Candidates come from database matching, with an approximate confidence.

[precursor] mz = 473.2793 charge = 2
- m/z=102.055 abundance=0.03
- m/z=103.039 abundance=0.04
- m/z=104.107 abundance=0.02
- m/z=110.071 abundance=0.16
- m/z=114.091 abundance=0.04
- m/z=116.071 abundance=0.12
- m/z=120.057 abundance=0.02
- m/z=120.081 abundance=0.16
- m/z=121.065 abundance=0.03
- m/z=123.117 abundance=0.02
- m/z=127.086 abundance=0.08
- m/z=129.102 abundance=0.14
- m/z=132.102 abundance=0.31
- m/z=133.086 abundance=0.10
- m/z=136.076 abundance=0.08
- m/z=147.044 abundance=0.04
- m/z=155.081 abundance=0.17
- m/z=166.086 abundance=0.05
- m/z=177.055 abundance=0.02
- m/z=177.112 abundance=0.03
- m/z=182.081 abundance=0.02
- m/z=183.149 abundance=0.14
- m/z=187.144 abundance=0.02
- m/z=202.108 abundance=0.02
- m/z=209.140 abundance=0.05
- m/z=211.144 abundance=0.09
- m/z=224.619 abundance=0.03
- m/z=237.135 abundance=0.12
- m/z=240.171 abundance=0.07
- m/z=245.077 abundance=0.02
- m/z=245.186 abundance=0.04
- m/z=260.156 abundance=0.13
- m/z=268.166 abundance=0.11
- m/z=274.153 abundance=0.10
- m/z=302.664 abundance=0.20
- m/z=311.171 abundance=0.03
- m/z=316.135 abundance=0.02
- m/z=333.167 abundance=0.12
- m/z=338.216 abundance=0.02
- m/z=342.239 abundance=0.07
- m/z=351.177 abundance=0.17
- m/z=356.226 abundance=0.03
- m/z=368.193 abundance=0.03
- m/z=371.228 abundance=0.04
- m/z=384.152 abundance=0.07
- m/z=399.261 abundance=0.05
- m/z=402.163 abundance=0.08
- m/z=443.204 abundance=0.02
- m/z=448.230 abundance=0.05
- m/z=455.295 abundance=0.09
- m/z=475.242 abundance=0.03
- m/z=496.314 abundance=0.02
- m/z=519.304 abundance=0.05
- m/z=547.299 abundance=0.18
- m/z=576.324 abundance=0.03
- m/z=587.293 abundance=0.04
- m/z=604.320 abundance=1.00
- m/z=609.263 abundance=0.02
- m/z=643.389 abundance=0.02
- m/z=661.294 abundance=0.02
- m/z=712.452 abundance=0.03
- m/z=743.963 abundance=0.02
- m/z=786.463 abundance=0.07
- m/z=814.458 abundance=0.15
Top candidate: HVNPVGPLL
Conf.: very strong, 99%
Modifications: none | Chemical formula: C44H72N12O11 | Protein: PAN2-PAN3 deadenylation complex catalytic subunit PAN2 (PAN2, Q504Q3) | Position in protein: 325-333 | Species: Homo sapiens | Precursor neutral mass: 944.544 Da | Residues the ladder does not order: H1-V2
Assigned peaks: [(132.102, "y1"), (245.186, "y2"), (342.239, "y3"), (399.261, "y4"), (237.135, "b2"), (351.177, "b3"), (448.230, "b4"), (224.619, "b4^2"), (547.299, "b5"), (274.153, "b5^2"), (604.320, "b6"), (302.664, "b6^2"), (814.458, "b8"), (114.091, "y1-H2O"), (333.167, "b3-H2O"), (587.293, "b6-NH3"), (209.140, "a2"), (519.304, "a5"), (576.324, "a6"), (786.463, "a8"), (127.086, "GP-CO internal"), (155.081, "GP internal"), (183.149, "PL-CO internal"), (211.144, "PL internal"), (268.166, "GPL internal"), (311.171, "VNP internal"), (368.193, "NPVG internal"), (110.071, "immonium H")]

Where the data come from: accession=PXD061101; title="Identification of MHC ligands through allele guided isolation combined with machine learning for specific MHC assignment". Organism(s): Homo sapiens. Sample conditions: strain: LP-1; material: cell line MHC class I immunopeptides; extract: 35% acetonitrile C18 elution. Keep in mind that nobody digested this sample with a protease before measuring it. The peptide ions were fragmented by HCD; the mass spectrometer was Q Exactive.